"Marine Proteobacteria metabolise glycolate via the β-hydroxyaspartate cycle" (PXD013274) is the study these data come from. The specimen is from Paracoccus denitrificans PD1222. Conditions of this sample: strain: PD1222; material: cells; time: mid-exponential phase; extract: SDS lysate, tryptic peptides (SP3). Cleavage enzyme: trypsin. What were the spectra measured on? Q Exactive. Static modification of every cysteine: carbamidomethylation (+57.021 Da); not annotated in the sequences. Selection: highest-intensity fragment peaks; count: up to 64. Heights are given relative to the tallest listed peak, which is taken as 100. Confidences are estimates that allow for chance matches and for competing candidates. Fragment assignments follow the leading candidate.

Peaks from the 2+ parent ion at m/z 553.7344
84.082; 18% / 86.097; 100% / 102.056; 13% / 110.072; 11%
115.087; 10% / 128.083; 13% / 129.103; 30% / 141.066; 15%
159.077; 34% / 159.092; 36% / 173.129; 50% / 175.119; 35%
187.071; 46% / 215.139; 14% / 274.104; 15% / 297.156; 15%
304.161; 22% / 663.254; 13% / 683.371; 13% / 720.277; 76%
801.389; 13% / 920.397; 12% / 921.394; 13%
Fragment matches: 175.119 [y(1) +R], 304.161 [y(2) +E], 663.254 [y(5) +DED], 720.277 [y(6) +G], 920.397 [y(8) +SL], 187.071 [b(2) +GE], 274.104 [b(3) +S], 159.077 [a(2)], 86.097 [imm. L/I], 102.056 [imm. E], 921.394 [y(8) 13C]
Call: GESLGDEDER - confident, 99%
Explained intensity: 62%; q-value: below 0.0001; Protein match: Cobalamin synthesis protein, P47K (Pden_1338, A1B1P9); Residues: 162-171; Organism: Paracoccus denitrificans